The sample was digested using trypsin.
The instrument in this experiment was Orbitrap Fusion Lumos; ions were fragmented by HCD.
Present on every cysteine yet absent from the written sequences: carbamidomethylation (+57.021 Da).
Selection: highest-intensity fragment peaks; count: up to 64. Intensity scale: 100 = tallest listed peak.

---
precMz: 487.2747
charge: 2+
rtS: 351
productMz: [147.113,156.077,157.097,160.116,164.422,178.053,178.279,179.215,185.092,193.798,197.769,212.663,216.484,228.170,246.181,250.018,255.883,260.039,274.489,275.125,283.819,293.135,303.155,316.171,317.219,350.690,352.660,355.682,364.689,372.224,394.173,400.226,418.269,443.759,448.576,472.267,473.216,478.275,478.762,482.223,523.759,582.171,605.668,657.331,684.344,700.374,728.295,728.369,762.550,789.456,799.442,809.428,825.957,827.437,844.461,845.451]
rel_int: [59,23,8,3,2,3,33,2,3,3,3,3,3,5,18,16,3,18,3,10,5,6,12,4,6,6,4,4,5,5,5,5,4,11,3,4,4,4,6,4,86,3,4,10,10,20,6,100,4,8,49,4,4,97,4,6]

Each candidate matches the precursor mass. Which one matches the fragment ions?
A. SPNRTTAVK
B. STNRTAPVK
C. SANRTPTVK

A - SPNRTTAVK. b and y ions with a match: 11 for A, 6 for B and 6 for C.

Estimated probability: 0.99
Marked peaks:
728.369 b7
827.437 b8
147.113 y1
799.442 a8
700.374 a7
246.181 y2
443.759 y8++
657.331 b6
789.456 y7
157.097 a2
478.762 precursor-NH3++
317.219 y3
228.170 y2-H2O
364.689 b7++
355.682 b7-H2O++
478.275 precursor-H2O++
418.269 y4
809.428 b8-H2O
185.092 b2